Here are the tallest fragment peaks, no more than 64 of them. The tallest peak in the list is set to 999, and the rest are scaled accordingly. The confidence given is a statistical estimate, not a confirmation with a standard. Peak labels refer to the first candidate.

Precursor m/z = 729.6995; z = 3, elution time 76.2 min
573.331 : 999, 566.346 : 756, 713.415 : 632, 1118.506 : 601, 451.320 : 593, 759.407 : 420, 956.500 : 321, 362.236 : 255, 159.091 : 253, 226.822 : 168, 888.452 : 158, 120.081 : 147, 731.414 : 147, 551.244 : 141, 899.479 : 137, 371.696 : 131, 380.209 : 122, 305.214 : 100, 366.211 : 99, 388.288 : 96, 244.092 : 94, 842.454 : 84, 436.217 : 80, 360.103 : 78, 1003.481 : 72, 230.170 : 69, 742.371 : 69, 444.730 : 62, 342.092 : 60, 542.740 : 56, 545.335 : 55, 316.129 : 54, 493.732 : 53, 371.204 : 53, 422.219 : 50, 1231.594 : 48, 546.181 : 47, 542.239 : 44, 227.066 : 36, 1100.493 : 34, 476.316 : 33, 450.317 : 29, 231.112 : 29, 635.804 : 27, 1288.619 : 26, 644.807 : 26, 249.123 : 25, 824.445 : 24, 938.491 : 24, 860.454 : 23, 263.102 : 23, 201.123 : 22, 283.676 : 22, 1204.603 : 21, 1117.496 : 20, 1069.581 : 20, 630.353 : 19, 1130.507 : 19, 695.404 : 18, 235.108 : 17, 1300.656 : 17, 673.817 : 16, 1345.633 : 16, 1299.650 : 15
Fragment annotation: immonium F = 120.081, immonium W = 159.091, internal FD-CO = 235.108, internal GGE = 244.092, internal FD = 263.102, y2²⁺ = 283.676, intact tag = 305.214, internal WE = 316.129, internal EDD-H2O = 342.092, internal EDD = 360.103, b1 = 362.236, y1 = 451.320, a3 = 545.335, internal WEDD = 546.181, y2 = 566.346, b3 = 573.331, y3-H2O = 695.404, y3 = 713.415, a4 = 731.414, b4 = 759.407, y4-H2O = 824.445, y4 = 842.454, a5 = 860.454, b5 = 888.452, y5 = 899.479, y6-H2O = 938.491, y6 = 956.500, b6 = 1003.481, y7 = 1069.581, b7-H2O = 1100.493, b7 = 1118.506, b8 = 1231.594, b9 = 1288.619, b10 = 1345.633
Putative peptide: (+304.21)-GPNWEDDLGGEFDK(+304.21)
How sure: 99%
Alternative assignments: none
Calculated monoisotopic mass: 2186.0777 Da | Error: -0.5 ppm | Intensity explained: 79% | Backbone bonds with an ion: 12 of 13 | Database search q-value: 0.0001 | Measured neutral mass: 2186.077 Da

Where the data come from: The peptides come from proteins digested with trypsin. Acquired on Orbitrap Fusion Lumos.